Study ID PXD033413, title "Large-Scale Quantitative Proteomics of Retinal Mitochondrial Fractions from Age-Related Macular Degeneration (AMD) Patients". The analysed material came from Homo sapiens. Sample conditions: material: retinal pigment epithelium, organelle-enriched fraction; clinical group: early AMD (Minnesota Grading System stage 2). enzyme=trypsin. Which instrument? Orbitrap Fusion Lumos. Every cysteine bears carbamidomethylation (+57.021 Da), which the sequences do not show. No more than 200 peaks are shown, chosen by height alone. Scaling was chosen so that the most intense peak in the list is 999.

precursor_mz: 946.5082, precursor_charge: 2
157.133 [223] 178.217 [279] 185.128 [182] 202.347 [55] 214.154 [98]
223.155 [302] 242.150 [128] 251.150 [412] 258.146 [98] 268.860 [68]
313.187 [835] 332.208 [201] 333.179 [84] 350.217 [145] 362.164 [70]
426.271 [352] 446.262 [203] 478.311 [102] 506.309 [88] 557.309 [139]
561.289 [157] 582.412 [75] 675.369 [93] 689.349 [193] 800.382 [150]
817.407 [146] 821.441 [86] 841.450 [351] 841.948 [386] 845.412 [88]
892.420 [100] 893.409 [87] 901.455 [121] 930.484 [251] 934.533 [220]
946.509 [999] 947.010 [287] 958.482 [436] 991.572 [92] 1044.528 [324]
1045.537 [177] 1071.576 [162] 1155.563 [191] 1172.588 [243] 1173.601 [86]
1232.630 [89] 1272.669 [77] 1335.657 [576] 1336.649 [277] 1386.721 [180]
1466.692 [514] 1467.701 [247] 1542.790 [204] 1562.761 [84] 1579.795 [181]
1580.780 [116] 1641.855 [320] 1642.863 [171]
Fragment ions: 223.155 a2, 251.150 b2, 258.146 y2-H2O, 332.208 b3-H2O, 333.179 y3, 350.217 b3, 446.262 y4, 478.311 a5, 506.309 b5, 675.369 y6, 821.441 b8, 901.455 y8, 934.533 b9, 946.509 precursor++, 947.010 precursor++ isotope, 958.482 y9, 991.572 b10, 1071.576 y10, 1386.721 y13, 1542.790 y15, 1641.855 y16, 1642.863 y16 isotope
Interpretation: HLVGVDSLIGPETQIGEK
Estimated confidence: firm, 99%
Modifications: none
Formula: C83H138N22O28
Calculated monoisotopic mass: 1891.0051 Da
Intensity explained: 40%
Bonds covered: 9 of 17
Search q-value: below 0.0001
Neutral mass: 1891.002 Da
Order not shown by the fragments: H1-L2, G4-V5, D6-L8, P11-E12, T13-Q14, G16-K18
Likely also present: AIQIMYQNLQQDGLEK [z=2] - 185.128 b2, 313.187 b3, 426.271 b4, 557.309 b5, 561.289 y5, 689.349 y6, 817.407 y7, 930.484 y8, 1044.528 y9, 1172.588 y10, 1335.657 y11, 1466.692 y12